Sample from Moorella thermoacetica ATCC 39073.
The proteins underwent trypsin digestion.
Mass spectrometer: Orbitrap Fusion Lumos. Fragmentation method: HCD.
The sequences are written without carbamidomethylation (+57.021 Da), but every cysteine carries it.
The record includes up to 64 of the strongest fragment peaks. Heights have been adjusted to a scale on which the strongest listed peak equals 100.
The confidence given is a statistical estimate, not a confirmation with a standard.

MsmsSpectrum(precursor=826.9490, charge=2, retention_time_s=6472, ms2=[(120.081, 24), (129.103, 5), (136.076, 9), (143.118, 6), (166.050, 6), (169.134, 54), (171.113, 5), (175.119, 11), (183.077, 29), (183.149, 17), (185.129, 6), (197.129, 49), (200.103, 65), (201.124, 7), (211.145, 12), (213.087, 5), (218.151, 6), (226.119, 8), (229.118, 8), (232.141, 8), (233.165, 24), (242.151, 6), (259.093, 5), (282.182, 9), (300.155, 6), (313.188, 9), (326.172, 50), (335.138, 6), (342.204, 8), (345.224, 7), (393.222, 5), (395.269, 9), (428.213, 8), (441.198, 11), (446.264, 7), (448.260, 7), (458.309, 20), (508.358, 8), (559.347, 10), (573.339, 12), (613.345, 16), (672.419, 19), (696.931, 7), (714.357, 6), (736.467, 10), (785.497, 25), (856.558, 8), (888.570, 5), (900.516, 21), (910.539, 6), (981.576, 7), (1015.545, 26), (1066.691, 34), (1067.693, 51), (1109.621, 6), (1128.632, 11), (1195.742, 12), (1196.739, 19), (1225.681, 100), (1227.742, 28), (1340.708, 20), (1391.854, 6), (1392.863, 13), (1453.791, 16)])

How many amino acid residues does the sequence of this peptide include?
15 amino acid residues.

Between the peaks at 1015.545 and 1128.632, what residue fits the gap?
The step is 113.087; leucine or isoleucine (L/I) has residue mass 113.084 and matches it.

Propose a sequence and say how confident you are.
{"AQLDPLDDLVDLLGR": "99%"}

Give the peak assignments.
175.12 = y1+ +R; 232.14 = y2+ +G; 345.22 = y3+ +L; 458.31 = y4+ +L; 573.34 = y5+ +D; 785.50 = y7+ +LV; 900.52 = y8+ +D; 1015.55 = y9+ +D; 1128.63 = y10+ +L; 1225.68 = y11+ +P; 613.35 = y11++; 1340.71 = y12+ +D; 1453.79 = y13+ +L; 200.10 = b2+ +AQ; 313.19 = b3+ +L; 428.21 = b4+ +D; 183.08 = b2-NH3+; 326.17 = internal LDP; 342.20 = internal DLL; 441.20 = internal DPLD

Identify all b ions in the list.
b2, b3 and b4.

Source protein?
DNA mismatch repair protein MutS (mutS, Q2RJG2), residues 397 to 411; the same sequence is also encoded elsewhere (other genes: 1).